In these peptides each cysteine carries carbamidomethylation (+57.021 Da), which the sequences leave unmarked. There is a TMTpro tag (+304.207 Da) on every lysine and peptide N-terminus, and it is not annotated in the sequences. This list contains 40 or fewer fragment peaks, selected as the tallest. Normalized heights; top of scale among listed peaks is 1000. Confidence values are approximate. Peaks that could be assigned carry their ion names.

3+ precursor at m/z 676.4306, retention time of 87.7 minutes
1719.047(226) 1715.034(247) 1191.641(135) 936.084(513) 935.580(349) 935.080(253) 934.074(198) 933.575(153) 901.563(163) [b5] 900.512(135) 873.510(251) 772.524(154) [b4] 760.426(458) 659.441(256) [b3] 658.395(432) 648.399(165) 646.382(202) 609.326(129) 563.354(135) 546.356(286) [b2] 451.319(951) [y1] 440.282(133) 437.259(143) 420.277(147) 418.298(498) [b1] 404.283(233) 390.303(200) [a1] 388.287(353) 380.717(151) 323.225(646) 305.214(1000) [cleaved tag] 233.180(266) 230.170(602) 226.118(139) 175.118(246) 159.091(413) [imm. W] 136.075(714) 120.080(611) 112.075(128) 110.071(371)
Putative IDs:
* IQILEGWKK [0.99]
Chemical formula: C77[13C]21H162N16[15N]6O22
Theoretical neutral mass: 2026.2761 Da
Mass error: -3.0 ppm
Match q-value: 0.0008
From protein: NAD(P)H dehydrogenase [quinone] 1 (NQO1, P15559)
Location: 202-210
Species: Homo sapiens

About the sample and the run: Sample organism: Homo sapiens. The digestion used trypsin. Acquisition details: instrument Orbitrap Exploris 480, fragmentation HCD.